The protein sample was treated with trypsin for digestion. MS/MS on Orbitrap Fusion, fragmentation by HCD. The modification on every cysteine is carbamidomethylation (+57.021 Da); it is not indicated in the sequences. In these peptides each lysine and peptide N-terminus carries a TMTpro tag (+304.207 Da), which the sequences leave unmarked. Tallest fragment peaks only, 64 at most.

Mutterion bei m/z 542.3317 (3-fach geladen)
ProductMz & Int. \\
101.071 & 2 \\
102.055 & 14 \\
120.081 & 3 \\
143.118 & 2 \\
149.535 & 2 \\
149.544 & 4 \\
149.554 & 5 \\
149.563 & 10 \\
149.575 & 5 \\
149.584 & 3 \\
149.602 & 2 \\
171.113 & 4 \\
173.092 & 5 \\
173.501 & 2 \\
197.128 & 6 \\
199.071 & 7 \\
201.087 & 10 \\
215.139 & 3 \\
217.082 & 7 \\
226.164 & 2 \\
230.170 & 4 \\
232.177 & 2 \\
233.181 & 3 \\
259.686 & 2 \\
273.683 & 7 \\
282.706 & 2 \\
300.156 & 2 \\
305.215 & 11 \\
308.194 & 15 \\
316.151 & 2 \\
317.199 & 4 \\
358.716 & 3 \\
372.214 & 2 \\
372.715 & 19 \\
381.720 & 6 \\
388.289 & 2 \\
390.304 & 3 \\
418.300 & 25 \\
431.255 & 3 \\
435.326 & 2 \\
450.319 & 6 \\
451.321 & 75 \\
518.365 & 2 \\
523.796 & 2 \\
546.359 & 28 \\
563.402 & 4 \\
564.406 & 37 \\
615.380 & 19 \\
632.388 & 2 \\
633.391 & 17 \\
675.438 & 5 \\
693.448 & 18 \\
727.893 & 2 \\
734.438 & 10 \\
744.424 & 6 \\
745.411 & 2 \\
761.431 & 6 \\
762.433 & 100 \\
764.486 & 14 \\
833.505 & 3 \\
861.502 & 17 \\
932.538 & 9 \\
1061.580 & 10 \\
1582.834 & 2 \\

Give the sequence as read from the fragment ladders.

The precursor m/z of 542.3317 at charge 3+ translates to a neutral mass of 1623.973 Da.

y ladder, read from the C-terminal end, beginning with water plus a proton (19.018):
y1 451.321: +432.303 = K(+304.21)
y2 564.406: +113.085 = L/I
y3 693.448: +129.042 = E
y4 764.486: +71.038 = A
From the final y ion to the full peptide (MH+): 860.49 = a gap, left open

b-ion series, N-terminus onward, starting at 1.007 (a proton):
b1 418.300: +417.293 = L/I with the terminal +304.21
b2 546.359: +128.059 = Q
b3 633.391: +87.032 = S
b4 762.433: +129.042 = E
b5 861.502: +99.069 = V
b6 932.538: +71.036 = A
b7 1061.580: +129.042 = E
End of the b ladder to MH+ - H2O: 545.39 = a mass that would fit K(+304.21) + L/I

The spectrum matches LQSEVAELK, whose calculated mass is 1623.969 Da. Telling L from I takes more than these masses.

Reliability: 99%
Peak assignments: 101.071 (Imm-Q), 102.055 (Imm-E), 143.118 (internal-VA-CO), 171.113 (internal-VA), 173.092 (internal-AE-CO), 199.071 (internal-SE-H2O), 201.087 (internal-AE), 217.082 (internal-SE), 226.164 (y1++), 282.706 (y2++), 300.156 (internal-EVA), 305.215 (whole tag), 316.151 (internal-SEV), 390.304 (a1), 418.300 (b1), 451.321 (y1), 518.365 (a2), 546.359 (b2), 564.406 (y2), 615.380 (b3-H2O), 633.391 (b3), 675.438 (y3-H2O), 693.448 (y3), 734.438 (a4), 744.424 (b4-H2O), 745.411 (b4-NH3), 762.433 (b4), 764.486 (y4), 833.505 (a5), 861.502 (b5), 932.538 (b6), 1061.580 (b7)